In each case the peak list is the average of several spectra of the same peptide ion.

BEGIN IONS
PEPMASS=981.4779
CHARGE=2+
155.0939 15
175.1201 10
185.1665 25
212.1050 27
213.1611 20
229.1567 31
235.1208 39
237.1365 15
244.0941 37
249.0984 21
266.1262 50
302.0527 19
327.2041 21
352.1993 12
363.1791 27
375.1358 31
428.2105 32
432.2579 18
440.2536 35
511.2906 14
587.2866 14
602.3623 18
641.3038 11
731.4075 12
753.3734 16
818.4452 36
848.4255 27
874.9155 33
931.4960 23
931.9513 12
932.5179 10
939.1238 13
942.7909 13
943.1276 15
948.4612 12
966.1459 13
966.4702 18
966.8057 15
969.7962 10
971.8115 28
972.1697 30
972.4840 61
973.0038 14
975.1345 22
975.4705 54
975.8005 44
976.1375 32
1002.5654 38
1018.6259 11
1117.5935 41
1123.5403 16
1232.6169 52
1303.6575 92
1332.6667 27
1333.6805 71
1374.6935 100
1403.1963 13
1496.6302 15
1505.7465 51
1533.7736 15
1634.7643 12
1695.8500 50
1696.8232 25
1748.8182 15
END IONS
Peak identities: a2 185.1665, b2 213.1611, y3 432.2579, y5 602.3623, b6-H2O 641.3038, y6 731.4075, y14++ 753.3734, y7 818.4452, y17++ 931.9513, precursor-H2O++ 972.4840, y9 1002.5654, y10 1117.5935, y11 1232.6169, y12 1303.6575, y13 1374.6935, y14 1505.7465, y15 1634.7643
Likeliest peptide: VLN[+0.9840]EMAADDALSEAVREK
Match confidence: 99%
PTMs: deamidation on N3; Molecular formula: C81H136N22O32S; Monoisotopic mass: 1960.9412 Da; From protein: UPF0253 protein YaeP (yaeP, P0A8K5); Residues: 33-50; Protein's organism: Escherichia coli; Order not fixed by the main ion series: A10-L11, A14-V15, R16-K18

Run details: Material from Escherichia coli was analysed. Fragmentation by HCD.